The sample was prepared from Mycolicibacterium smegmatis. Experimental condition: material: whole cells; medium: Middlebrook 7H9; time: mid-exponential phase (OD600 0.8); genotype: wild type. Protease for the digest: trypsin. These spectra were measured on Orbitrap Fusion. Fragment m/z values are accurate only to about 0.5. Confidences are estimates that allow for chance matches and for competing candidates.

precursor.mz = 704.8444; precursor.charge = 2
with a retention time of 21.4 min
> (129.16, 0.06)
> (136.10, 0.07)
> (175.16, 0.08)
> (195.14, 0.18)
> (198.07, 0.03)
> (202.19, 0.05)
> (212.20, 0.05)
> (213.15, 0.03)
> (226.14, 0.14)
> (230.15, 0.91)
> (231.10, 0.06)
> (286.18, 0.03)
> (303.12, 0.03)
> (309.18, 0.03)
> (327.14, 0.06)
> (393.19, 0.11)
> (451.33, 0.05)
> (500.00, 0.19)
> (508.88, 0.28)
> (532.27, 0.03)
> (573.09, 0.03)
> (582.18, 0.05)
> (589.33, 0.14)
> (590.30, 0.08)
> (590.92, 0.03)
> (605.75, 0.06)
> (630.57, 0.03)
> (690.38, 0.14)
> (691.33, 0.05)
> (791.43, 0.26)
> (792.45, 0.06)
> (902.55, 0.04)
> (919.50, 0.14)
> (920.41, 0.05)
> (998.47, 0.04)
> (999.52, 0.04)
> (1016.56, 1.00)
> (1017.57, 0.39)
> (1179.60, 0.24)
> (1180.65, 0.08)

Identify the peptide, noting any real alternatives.
1) TQYPQTTGTQQR (prob. 99%)

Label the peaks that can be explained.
{"175.16": "y1", "303.12": "y2", "532.27": "y4", "589.33": "y5", "690.38": "y6", "791.43": "y7", "919.50": "y8", "1016.56": "y9", "508.88": "y9(2+)", "1179.60": "y10", "230.15": "b2", "393.19": "b3", "286.18": "y2-NH3", "902.55": "y8-NH3", "451.33": "y8-H2O(2+)", "998.47": "y9-H2O", "999.52": "y9-NH3", "500.00": "y9-H2O(2+)", "212.20": "b2-H2O", "202.19": "a2", "136.10": "immonium Y", "920.41": "y8 isotope", "1017.57": "y9 isotope", "1180.65": "y10 isotope"}

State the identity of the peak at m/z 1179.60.
m/z 1179.60 represents y10, namely the last 10 residues (YPQTTGTQQR), charge 1+.

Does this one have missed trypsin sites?
No missed cleavages.

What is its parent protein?
Conserved transmembrane ATP-binding protein ABC transporter (MSMEI_1603, I7G4H0), residues 148 to 159 (not unique: other genes encoding it, 1).

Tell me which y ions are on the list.
y1, y2, y4, y5, y6, y7, y8, y9 and y10.